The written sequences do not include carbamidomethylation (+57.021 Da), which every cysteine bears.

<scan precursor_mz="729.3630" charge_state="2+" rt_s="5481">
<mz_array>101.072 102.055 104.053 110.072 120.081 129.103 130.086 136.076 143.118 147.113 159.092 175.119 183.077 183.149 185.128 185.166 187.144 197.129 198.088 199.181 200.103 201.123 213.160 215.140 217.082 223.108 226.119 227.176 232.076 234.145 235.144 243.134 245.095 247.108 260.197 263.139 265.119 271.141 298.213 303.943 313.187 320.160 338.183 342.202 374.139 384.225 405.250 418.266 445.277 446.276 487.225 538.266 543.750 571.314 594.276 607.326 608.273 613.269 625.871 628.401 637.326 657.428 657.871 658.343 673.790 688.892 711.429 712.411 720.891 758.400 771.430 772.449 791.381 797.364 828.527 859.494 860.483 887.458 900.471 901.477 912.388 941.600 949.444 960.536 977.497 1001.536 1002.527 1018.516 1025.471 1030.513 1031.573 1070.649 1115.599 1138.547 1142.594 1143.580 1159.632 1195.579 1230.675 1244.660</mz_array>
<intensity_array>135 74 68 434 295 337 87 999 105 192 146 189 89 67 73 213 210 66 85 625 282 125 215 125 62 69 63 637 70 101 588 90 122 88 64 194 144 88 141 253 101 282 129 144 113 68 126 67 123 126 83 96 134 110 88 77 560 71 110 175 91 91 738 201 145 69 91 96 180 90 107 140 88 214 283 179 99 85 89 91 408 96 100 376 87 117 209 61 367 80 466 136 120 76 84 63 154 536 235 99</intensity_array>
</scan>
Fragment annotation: 102.055 = E immonium, 136.076 = Y immonium, 175.119 = y1, 235.144 = a2, 263.139 = b2, 320.160 = b3, 338.183 = y2, 342.202 = LLD internal, 538.266 = y4, 637.326 = y5, 797.364 = y6, 912.388 = y7, 1025.471 = y8, 1138.547 = y9, 1195.579 = y10
Leading candidate: YVGLLDCVAEYR
Est. probability: 90%
Molecular formula: C65H100N16O20S
Calculated monoisotopic mass: 1456.7021 Da
Matched intensity: 25%
Measured neutral mass: 1456.711 Da
Residues the ladder does not order: Y1-V2, A9-E10
Apparently also in the isolation window: ILAQATSDLVNAIK (2+, m/z 728.92): 147.113 = y1, 227.176 = b2, 260.197 = y2, 298.213 = b3, 445.277 = y4, 657.428 = y6, 859.494 = y8, 960.536 = y9, 1031.573 = y10, 1159.632 = y11, 1230.675 = y12

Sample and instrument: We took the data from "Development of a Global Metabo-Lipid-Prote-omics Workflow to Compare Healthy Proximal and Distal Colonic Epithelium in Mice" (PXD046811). Source species: Mus musculus. Cleavage enzyme: trypsin. Instrument = Q Exactive HF-X; fragmentation = HCD.